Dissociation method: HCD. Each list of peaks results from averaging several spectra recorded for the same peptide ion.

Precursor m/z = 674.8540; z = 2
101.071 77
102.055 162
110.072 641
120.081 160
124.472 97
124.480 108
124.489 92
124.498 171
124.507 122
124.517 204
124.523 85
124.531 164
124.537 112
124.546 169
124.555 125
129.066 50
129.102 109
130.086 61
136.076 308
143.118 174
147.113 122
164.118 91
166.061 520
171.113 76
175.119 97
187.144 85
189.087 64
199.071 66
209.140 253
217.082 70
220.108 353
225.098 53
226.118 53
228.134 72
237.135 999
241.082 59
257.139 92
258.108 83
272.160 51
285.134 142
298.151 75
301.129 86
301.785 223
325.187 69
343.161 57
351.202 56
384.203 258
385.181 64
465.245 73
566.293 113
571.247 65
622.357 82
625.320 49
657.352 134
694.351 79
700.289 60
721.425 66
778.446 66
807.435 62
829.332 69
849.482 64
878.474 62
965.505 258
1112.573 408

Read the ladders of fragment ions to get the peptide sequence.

The precursor ion at m/z 674.8540 carries charge 2+, so its neutral mass is 1347.693 Da.

y ions: C-terminus first, starting mass water plus a proton (19.018):
y1 147.113: +128.095 = K
y3 351.202: +204.089 = possibly F + G (order not shown)
y4 465.245: +114.043 = N
y5 566.293: +101.048 = T
y6 694.351: +128.058 = Q
y7 807.435: +113.084 = L/I
y8 878.474: +71.039 = A
y9 965.505: +87.031 = S
y10 1112.573: +147.068 = F
Subtract the last y ion from the whole peptide (MH+): 236.13 = possibly H + V (order not shown)

Beginning at a proton (1.007), read the b ions from the N-terminus:
b2 237.135: +236.128 = possibly H + V (order not shown)
b3 384.203: +147.068 = F

From these steps alone: (236.128 Da)FSALQTN(204.089 Da)K. Any L could be I.

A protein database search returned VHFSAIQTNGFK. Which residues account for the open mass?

- VH: calculated 236.127, observed 236.128
- GF: calculated 204.090, observed 204.089
Peptide mass: 1347.694 Da (calculated).

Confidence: near certain, 99%
Labelled peaks:
m/z 147.11: y(1)
m/z 351.20: y(3)
m/z 465.25: y(4)
m/z 566.29: y(5)
m/z 694.35: y(6)
m/z 807.44: y(7)
m/z 878.47: y(8)
m/z 965.51: y(9)
m/z 1112.57: y(10)
m/z 625.32: y(11)²⁺
m/z 237.14: b(2)
m/z 384.20: b(3)
m/z 129.10: y(1)-H2O
m/z 130.09: y(1)-NH3
m/z 209.14: a(2)
m/z 272.16: int SAI
m/z 101.07: imm Q
m/z 110.07: imm H
m/z 120.08: imm F